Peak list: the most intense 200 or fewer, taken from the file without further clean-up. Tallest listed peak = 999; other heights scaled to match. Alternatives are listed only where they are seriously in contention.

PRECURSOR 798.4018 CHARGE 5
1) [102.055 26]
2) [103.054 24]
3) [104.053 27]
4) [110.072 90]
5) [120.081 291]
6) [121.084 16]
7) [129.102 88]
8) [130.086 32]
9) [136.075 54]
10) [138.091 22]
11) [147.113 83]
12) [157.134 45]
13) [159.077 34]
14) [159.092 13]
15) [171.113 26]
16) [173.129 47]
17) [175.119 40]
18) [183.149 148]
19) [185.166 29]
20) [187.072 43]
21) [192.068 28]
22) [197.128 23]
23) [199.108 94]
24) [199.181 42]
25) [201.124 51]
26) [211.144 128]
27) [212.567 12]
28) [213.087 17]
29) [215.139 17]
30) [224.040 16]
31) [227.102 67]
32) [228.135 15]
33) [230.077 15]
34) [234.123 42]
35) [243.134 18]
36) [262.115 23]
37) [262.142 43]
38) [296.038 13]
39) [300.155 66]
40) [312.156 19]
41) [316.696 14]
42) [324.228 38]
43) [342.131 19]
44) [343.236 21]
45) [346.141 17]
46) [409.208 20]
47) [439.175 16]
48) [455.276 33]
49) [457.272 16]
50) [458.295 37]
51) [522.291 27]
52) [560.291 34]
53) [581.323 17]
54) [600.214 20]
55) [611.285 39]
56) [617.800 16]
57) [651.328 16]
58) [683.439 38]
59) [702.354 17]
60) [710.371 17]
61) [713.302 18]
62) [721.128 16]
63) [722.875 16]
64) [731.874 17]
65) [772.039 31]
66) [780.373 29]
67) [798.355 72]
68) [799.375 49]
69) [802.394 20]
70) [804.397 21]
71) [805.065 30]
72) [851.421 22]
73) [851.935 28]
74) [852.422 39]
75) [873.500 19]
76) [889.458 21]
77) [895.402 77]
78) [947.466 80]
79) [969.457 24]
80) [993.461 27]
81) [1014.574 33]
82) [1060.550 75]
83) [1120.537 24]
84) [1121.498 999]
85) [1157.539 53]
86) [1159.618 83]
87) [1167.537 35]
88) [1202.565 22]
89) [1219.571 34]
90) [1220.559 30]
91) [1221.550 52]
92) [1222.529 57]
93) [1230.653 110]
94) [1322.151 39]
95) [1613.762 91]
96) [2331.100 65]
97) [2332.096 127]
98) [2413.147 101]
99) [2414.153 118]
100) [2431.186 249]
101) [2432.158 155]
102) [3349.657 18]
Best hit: SIIHNSSAHIVAMTGSYFRGDSVPILLPEDEELFDK
Est. probability: 90%
Formula: C178H275N45O57S; Theoretical neutral mass: 3986.9724 Da; Intensity explained: 66%; Bond coverage: 17 of 35; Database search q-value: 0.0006; Protein match: Putative ATP-dependent helicase YeeB (yeeB, O34469); Residues: 173-208; Protein's organism: Bacillus subtilis; Observed mass: 3986.973 Da; Order taken from the database: S1-I2, I3-H9, M13-T14, G15-S22, P24-L26, P28-E29
Annotated peaks: 102.055: E immonium | 104.053: M immonium | 110.072: H immonium | 120.081: F immonium | 121.084: F immonium isotope | 129.102: y1-H2O | 130.086: y1-NH3 | 136.075: Y immonium | 147.113: y1 | 159.077: int. SA | 171.113: int. VA | 173.129: a2 | 183.149: int. PI-CO | 197.128: int. VP | 199.108: int. PE-CO | 201.124: b2 | 211.144: int. PI | 215.139: int. EL-CO | 227.102: int. PE | 243.134: int. EL | 262.142: y2 | 324.228: int. PIL | 342.131: int. PED | 409.208: y3 | 522.291: y4 | 600.214: int. PEDEE | 617.800: y10^2 | 651.328: y5 | 713.302: int. PEDEEL | 722.875: b14-H2O^2 | 731.874: b14^2 | 780.373: y6 | 895.402: y7 | 947.466: b9 | 1060.550: b10 | 1121.498: y9 | 1157.539: b22-H2O^2 | 1159.618: b11 | 1230.653: b12 | 2332.096: b22 | 2413.147: b23-H2O | 2414.153: b23-H2O isotope | 2431.186: b23

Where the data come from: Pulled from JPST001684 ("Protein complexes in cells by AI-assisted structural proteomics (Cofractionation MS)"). Species: Bacillus subtilis subsp. subtilis str. 168. Conditions of this sample: strain: 168. The sample was digested using trypsin. Acquisition instrument: Q Exactive.